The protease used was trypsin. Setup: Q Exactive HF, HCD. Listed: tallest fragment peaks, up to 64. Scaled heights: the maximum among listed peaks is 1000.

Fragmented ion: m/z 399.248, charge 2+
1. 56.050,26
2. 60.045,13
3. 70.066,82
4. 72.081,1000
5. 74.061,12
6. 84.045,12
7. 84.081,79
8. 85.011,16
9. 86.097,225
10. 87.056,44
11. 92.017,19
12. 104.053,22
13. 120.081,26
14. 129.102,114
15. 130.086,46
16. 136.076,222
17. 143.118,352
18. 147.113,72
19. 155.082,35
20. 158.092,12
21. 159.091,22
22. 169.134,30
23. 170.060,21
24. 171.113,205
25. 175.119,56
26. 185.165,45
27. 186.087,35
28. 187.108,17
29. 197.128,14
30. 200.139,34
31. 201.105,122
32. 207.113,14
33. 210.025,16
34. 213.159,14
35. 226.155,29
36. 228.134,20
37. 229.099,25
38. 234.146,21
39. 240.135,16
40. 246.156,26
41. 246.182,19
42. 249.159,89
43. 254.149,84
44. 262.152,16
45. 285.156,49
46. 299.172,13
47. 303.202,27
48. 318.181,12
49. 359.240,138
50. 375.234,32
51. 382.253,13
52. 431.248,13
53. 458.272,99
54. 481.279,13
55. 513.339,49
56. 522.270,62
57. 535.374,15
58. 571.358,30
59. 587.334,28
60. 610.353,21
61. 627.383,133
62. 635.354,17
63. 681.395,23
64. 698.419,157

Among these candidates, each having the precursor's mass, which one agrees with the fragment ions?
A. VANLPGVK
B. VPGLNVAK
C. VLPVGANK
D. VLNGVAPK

Option A. Series b and y, matched ions: 8 for A, 5 for B, 3 for C and 3 for D.

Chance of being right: 99%
Fragment annotation: 147.113 is y1; 246.182 is y2; 303.202 is y3; 513.339 is y5; 627.383 is y6; 698.419 is y7; 171.113 is b2; 285.156 is b3; 129.102 is y1-H2O; 130.086 is y1-NH3; 610.353 is y6-NH3; 681.395 is y7-NH3; 143.118 is a2; 155.082 is int. PG; 158.092 is int. AN-CO; 186.087 is int. AN; 200.139 is int. NL-CO; 228.134 is int. NL; 254.149 is int. PGV; 299.172 is int. ANL; 70.066 is P immonium; 72.081 is V immonium; 84.081 is K-NH3 immonium; 86.097 is L/I immonium; 87.056 is N immonium